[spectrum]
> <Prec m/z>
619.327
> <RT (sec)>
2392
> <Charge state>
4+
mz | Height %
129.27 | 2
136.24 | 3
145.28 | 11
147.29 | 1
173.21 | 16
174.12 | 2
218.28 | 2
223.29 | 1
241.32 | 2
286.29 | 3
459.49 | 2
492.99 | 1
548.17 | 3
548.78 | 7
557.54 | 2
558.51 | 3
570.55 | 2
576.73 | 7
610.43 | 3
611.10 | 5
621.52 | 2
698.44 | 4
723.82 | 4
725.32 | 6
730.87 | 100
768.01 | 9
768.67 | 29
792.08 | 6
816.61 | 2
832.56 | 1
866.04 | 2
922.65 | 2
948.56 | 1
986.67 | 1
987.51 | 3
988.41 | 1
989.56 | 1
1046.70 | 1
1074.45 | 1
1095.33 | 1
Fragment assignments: {"218.28": "y2 +AK", "558.51": "y5 +VIQ", "698.44": "y17+++", "730.87": "y18+++ +P", "792.08": "y20+++ +AL", "173.21": "b2 +TA", "286.29": "b3 +L", "610.43": "b6-H2O", "145.28": "a2", "136.24": "Imm-Y"}
Call: TALPNMNRENKEQYQVVIQAK 0.99
Backbone bonds with an ion: 6 of 20
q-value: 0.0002
Neutral mass: 2473.279 Da
Order taken from the database: N5-V16, V17-Q19, A20-K21

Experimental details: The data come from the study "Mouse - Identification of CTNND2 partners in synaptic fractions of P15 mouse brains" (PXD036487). The sample was taken from Mus musculus. Sample conditions: strain: Swiss; material: brain synaptic membrane fraction; time: postnatal day 15. Protein cleavage by trypsin. Run on Orbitrap Fusion, fragmented with HCD. Fragment tolerance: 0.5 m/z.